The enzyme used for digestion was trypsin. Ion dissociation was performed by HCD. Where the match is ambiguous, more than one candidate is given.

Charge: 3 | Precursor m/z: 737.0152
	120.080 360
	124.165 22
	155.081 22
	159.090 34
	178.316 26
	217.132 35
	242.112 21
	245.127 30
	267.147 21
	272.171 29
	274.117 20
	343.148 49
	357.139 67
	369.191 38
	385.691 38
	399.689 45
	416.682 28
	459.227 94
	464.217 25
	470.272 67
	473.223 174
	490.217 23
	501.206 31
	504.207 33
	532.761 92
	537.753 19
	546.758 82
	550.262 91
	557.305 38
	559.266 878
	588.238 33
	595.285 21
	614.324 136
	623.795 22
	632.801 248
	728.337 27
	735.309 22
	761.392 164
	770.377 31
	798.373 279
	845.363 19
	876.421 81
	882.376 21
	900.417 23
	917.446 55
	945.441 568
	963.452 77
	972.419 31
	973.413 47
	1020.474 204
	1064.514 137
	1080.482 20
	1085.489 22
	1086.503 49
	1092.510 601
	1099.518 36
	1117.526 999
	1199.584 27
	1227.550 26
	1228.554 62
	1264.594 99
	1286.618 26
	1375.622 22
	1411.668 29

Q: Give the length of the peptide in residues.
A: It has 21 residues.

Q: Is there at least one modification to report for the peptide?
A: None.

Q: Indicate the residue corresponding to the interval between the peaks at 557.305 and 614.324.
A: gap=57.019; residue=glycine (G); residue mass=57.021

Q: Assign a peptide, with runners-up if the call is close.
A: GGRDDSPLFFPGSDFGSPTPR
Assignment confidence: 99%

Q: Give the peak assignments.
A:
imm(F)	120.080
internal-PG	155.081
internal-FP-CO	217.132
internal-PGS	242.112
internal-FP	245.127
y2+	272.171
b7++	343.148
internal-PGSD	357.139
b8++	399.689
b9-H2O++	464.217
y4+	470.272
b9++	473.223
b5+	501.206
internal-PGSDF	504.207
b10-H2O++	537.753
b10++	546.758
y11-H2O++	550.262
y5+	557.305
y11++	559.266
b6+	588.238
b11++	595.285
y6+	614.324
b12++	623.795
y12++	632.801
y7+	761.392
a8+	770.377
b8+	798.373
y8+	876.421
a9+	917.446
b9+	945.441
y9+	963.452
y10+	1020.474
a10+	1064.514
b10+	1092.510
y11-H2O+	1099.518
y11+	1117.526
y12+	1264.594
y13+	1411.668